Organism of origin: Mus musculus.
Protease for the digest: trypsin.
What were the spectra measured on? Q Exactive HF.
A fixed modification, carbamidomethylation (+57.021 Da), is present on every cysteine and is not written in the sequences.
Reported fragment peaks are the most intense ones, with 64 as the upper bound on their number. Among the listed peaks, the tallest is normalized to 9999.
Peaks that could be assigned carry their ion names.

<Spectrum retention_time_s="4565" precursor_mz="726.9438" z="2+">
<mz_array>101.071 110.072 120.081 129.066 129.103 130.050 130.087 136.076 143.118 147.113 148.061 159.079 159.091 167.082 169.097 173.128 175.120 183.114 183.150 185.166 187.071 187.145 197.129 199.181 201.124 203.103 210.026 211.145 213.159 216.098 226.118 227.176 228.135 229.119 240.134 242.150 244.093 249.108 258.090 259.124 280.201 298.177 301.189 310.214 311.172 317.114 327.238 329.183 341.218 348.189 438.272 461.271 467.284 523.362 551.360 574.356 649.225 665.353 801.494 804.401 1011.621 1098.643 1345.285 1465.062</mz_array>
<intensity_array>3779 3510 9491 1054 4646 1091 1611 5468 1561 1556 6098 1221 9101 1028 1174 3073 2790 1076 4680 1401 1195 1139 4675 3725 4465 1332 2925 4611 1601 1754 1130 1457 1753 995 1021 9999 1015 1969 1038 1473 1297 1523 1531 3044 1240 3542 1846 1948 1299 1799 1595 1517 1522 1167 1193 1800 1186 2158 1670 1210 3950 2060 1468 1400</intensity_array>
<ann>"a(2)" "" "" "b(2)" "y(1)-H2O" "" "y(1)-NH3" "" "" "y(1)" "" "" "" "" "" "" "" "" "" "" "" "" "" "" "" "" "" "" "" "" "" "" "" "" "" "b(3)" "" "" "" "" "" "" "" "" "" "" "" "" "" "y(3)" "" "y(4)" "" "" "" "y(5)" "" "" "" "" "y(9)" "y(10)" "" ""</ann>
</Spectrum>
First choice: AGLISPLVQLLNSK
Reliability: secure
Could also be: n/a
Mods: none
Molecular formula: C66H117N17O19
Calculated mass: 1451.8712 Da
Precursor error: +1.3 ppm
Backbone bonds with an ion: 8 of 13
Stretches of unproven order: A1-G2, P6-Q9, N12-S13